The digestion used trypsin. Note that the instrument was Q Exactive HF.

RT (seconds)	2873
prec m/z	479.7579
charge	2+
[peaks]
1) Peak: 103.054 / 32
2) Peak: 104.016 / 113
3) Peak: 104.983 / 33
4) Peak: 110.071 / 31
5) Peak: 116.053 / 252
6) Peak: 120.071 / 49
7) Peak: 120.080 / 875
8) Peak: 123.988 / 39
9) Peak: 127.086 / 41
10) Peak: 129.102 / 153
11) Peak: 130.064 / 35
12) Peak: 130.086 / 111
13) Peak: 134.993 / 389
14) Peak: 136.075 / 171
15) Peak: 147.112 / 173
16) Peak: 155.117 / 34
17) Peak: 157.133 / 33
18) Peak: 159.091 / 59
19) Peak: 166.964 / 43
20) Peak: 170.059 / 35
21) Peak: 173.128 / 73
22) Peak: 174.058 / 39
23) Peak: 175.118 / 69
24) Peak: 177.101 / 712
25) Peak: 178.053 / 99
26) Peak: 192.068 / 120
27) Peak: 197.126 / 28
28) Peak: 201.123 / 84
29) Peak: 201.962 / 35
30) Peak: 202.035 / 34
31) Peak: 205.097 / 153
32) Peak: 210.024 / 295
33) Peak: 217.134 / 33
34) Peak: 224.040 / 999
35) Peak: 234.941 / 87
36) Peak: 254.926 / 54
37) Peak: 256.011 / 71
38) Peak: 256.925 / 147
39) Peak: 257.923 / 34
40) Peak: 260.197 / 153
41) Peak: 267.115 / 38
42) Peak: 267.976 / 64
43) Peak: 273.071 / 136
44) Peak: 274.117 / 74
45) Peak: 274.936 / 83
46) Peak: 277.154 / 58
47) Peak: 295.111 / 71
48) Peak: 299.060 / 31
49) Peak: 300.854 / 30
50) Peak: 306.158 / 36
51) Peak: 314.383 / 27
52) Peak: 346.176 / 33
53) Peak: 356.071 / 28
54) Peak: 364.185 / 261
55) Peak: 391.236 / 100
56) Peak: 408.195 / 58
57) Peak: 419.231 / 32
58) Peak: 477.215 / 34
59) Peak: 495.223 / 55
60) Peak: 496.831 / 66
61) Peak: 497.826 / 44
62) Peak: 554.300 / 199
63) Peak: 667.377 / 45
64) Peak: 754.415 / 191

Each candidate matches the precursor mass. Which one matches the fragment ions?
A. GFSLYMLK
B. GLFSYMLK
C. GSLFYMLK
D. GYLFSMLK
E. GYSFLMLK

A.

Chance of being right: 99%
Explained peaks: 147.112 is y1; 260.197 is y2; 391.236 is y3; 554.300 is y4; 667.377 is y5; 754.415 is y6; 205.097 is b2; 129.102 is y1-H2O; 130.086 is y1-NH3; 274.117 is b3-H2O; 177.101 is a2; 346.176 is internal SLY-H2O; 364.185 is internal SLY; 408.195 is internal LYM; 495.223 is internal SLYM; 120.080 is imm. F; 136.075 is imm. Y